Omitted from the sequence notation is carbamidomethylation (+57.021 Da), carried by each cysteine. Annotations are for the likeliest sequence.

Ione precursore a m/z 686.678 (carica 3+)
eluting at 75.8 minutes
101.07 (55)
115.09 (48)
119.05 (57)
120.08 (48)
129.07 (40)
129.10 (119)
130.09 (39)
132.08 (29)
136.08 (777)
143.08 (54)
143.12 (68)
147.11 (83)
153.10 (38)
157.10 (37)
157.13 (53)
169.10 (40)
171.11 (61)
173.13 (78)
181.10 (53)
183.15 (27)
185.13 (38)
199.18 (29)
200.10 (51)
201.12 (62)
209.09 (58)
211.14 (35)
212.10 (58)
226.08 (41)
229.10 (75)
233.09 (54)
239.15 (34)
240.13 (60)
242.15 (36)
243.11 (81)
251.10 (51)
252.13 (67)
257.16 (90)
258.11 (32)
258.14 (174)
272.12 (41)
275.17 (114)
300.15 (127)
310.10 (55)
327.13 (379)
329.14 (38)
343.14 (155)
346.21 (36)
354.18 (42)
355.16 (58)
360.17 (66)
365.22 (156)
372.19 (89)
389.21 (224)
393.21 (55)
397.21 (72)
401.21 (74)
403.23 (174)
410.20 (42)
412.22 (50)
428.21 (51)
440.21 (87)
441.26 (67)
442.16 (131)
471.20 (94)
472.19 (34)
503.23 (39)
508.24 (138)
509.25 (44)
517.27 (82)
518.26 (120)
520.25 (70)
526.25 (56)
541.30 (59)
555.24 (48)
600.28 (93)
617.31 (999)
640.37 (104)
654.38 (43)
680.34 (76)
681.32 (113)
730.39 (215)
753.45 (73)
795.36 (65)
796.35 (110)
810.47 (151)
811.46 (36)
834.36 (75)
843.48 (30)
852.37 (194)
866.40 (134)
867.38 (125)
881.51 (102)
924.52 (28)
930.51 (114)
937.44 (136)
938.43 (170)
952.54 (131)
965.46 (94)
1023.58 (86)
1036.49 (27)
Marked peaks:
101.07,imm Q
129.10,y1-H2O
130.09,y1-NH3
136.08,imm Y
147.11,y1
209.09,b2-H2O
257.16,y2-H2O
258.14,y2-NH3
275.17,y2
300.15,internal-ALD
327.13,internal-DPN
343.14,internal-PMN
372.19,y3-NH3
389.21,y3
393.21,b4-H2O
397.21,internal-PALD
440.21,internal-LDPN
442.16,internal-DPND
471.20,internal-PMNQ
503.23,y4-NH3
508.24,b5-H2O
520.25,y4
526.25,b5
600.28,y5-NH3
617.31,y5
730.39,y6
834.36,b8-H2O
843.48,y7
852.37,b8
930.51,y8
965.46,b9
Putative IDs:
1. EPALDPNDLYSILPMNQK	0.99
Modified residues: none; Chemical formula: C91H144N22O30S; Matched intensity: 52%; Cleavages seen: 11 of 17; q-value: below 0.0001; Source protein: Glutaconyl-CoA decarboxylase subunit alpha (HMPREF9195_01433, A0AA87TER5); Position in protein: 300-317; Observed mass: 2057.012 Da; Order taken from the database: E1-D5, P6-D8
Probable co-eluting peptide: VGVGDVLIGAAAVAADYNGAQK [z=3] - b2 157.10, y3 346.21, y4 403.23, b5 428.21, y5 517.27, b7 640.37, y6 680.34, b8 753.45, y7 795.36, b9 810.47, y8 866.40, b10 881.51, y9 937.44, b11 952.54, b12 1023.58

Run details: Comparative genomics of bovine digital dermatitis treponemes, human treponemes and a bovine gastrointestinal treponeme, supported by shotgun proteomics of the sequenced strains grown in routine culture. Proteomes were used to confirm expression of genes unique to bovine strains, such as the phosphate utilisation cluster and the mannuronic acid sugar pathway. Sample conditions: material: cell pellet. Protein digestion was performed with trypsin. The measurements were made on Q Exactive.